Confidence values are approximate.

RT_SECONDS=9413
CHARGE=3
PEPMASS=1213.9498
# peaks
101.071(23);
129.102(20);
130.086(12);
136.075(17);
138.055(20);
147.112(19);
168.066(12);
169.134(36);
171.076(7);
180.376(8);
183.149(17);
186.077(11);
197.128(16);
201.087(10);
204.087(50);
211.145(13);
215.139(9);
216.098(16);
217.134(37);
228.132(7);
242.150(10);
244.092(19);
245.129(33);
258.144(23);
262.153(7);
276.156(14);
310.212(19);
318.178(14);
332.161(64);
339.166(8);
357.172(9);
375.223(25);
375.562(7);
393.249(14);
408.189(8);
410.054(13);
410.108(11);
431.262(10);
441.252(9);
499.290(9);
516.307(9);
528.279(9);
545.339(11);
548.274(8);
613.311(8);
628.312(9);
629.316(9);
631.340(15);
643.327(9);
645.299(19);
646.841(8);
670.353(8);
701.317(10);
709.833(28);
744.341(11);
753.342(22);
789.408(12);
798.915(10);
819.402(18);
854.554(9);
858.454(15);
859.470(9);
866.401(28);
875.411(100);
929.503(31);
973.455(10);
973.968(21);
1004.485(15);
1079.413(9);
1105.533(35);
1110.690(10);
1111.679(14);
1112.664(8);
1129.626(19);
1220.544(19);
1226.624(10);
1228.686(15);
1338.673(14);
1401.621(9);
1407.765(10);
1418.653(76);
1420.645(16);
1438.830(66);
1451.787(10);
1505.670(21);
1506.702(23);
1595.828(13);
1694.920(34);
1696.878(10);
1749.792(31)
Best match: TSQSQLTSVVHGILSGVPVPFSPTDTNAC(cam)NGIVEK
Reliability: strong
Other possibilities: none
PTMs: carbamidomethylation on C29
Molecular formula: C157H255N43O54S
Mass error: +0.7 ppm
Share of listed intensity explained: 47%
Bonds covered: 15 of 34
Measured neutral mass: 3638.828 Da
Fragment matches: 147.112 is y1; 276.156 is y2; 375.223 is y3; 545.339 is y5; 819.402 is y7; 1004.485 is y9; 1105.533 is y10; 1220.544 is y11; 1418.653 is y13; 709.833 is y13²⁺; 1505.670 is y14; 753.342 is y14²⁺; 1749.792 is y16; 875.411 is y16²⁺; 973.455 is y18²⁺; 613.311 is b12²⁺; 1451.787 is b14; 1595.828 is b16; 1694.920 is b17; 129.102 is y1-H2O; 130.086 is y1-NH3; 258.144 is y2-H2O; 1401.621 is y13-NH3; 701.317 is y13-NH3²⁺; 744.341 is y14-H2O²⁺; 866.401 is y16-H2O²⁺; 171.076 is b2-H2O; 789.408 is b16-H2O²⁺; 332.161 is internal-PFS; 393.249 is internal-VPVP; 441.252 is internal-PVPF; 528.279 is internal-PVPFS; 101.071 is imm Q
Looks chimeric with: ENLSNDSYLQSQMDADQYVPIVTVANLDQIQK, charge 3, m/z 1213.92; its peaks: 244.092 is b2; 631.340 is y5; 929.503 is y8; 1129.626 is y10; 1228.686 is y11; 1438.830 is y13

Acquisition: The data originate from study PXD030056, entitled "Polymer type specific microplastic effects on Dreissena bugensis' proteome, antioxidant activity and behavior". Taxon: Dreissena rostriformis bugensis. Experimental condition: material: digestive gland. Protease: trypsin. Instrument | Q Exactive HF-X.